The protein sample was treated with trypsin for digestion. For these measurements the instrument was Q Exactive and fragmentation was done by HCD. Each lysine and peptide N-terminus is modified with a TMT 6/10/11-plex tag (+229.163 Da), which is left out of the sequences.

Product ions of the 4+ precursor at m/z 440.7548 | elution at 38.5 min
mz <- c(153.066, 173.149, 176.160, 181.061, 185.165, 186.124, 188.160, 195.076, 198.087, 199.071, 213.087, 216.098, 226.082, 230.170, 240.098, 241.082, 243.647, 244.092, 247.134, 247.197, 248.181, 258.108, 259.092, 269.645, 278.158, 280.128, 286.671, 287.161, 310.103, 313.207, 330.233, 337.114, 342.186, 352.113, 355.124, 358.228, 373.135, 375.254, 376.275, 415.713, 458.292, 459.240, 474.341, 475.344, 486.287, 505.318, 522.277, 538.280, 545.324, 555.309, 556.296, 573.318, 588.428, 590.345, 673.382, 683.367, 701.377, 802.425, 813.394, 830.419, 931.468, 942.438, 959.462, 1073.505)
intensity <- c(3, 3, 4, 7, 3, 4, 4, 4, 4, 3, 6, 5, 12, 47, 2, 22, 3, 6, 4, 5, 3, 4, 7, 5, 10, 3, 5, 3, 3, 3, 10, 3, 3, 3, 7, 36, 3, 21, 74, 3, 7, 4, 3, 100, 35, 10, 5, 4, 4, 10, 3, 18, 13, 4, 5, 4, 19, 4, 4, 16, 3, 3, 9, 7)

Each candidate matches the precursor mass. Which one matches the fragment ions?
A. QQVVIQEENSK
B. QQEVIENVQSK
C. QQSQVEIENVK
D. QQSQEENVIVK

D

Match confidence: almost certain
Explained peaks: {"198.09": "internal-QS-H2O", "216.10": "internal-QS", "226.08": "internal-EN-H2O", "230.17": "intact tag", "240.10": "internal-QE-H2O", "241.08": "internal-EE-H2O", "244.09": "internal-EN", "258.11": "internal-QE", "259.09": "internal-EE", "330.23": "a1", "355.12": "internal-EEN-H2O", "358.23": "b1", "373.14": "internal-EEN", "376.28": "y1", "458.29": "a2", "475.34": "y2", "486.29": "b2", "545.32": "a3", "555.31": "b3-H2O", "556.30": "b3-NH3", "573.32": "b3", "588.43": "y3", "673.38": "a4", "683.37": "b4-H2O", "701.38": "b4", "802.43": "a5", "813.39": "b5-NH3", "830.42": "b5", "931.47": "a6", "942.44": "b6-NH3", "959.46": "b6", "1073.51": "b7"}